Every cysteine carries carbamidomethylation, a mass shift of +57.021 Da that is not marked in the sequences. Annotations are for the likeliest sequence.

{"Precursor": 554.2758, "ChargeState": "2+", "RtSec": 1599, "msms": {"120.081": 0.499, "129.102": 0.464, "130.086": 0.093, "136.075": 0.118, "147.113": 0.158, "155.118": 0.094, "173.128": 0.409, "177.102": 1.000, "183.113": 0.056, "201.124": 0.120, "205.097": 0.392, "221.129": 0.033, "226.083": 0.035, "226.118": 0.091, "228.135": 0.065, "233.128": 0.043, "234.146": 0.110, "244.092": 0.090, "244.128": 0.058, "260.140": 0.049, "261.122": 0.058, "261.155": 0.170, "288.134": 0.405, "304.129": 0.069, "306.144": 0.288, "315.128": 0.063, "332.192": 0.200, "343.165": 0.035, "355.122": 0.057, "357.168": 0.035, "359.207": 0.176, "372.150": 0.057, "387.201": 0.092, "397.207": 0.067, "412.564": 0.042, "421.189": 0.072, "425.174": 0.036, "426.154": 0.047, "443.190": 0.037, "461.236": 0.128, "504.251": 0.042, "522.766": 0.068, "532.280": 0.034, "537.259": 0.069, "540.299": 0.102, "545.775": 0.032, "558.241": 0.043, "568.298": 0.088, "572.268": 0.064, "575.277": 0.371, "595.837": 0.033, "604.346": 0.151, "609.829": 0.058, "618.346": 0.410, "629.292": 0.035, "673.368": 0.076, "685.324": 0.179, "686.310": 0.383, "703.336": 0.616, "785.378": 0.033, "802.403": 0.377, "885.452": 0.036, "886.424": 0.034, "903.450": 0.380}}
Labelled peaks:
  120.08 immonium F
  129.10 y1-H2O
  130.09 y1-NH3
  147.11 y1
  173.13 int. TV-CO
  177.10 a2
  183.11 int. TV-H2O
  201.12 int. TV
  205.10 b2
  226.08 int. NE-H2O
  228.14 int. VQ
  244.09 int. NE
  244.13 y2-NH3
  261.16 y2
  288.13 b3-H2O
  306.14 b3
  315.13 int. NEA
  332.19 y3
  343.17 y6-H2O 2+
  372.15 int. QNE
  387.20 b4-H2O
  443.19 int. QNEA
  461.24 y4
  575.28 y5
  685.32 y6-H2O
  686.31 y6-NH3
  703.34 y6
  785.38 y7-NH3
  802.40 y7
  886.42 y8-NH3
  903.45 y8
Best match: GFTVQNEANK (0.99)
Calculated monoisotopic mass: 1106.5356 Da
Bonds covered: 8 of 9
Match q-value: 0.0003
Source protein: Fibrinogen beta chain (FGB, P02675)
Residues: 358-367
Protein's organism: Homo sapiens
Observed mass: 1106.537 Da
Termini: one end was not made by the enzyme
Stretches of unproven order: G1-F2

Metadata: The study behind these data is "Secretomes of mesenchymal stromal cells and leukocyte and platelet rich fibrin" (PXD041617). The sample material stems from Homo sapiens. Conditions of this sample: material: L-PRF conditioned medium; extract: conditioned medium, 3 kDa ultrafiltration. Protein cleavage by trypsin. Note that the data were acquired on LTQ Orbitrap Elite with HCD fragmentation.